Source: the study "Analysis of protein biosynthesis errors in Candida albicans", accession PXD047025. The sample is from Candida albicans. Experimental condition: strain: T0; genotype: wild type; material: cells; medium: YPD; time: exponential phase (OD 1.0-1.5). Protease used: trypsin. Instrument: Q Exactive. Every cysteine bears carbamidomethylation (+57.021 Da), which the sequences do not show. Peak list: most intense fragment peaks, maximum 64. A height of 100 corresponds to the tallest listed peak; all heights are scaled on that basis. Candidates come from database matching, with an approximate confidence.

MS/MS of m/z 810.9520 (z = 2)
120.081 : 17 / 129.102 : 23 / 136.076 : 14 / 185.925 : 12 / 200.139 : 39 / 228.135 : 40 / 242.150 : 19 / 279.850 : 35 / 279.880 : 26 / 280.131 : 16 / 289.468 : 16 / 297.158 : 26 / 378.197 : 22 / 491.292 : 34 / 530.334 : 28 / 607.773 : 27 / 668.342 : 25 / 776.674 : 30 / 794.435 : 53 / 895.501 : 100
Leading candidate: NLSANLITGFVLSGSK [0.90]
Modifications: none | Chemical formula: C72H121N19O23 | Monoisotopic mass: 1619.8883 Da | Precursor mass error: +0.7 ppm | Bond coverage: 5 of 15 | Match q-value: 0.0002 | From protein: Amidotransferase (CAALFM_C205590CA, Q59T45) | Organism: Candida albicans
Ion assignments:
895.50 y9
794.44 y8
228.14 b2
200.14 a2
491.29 y5
297.16 b3-H2O
129.10 y1-H2O
378.20 y4
120.08 imm. F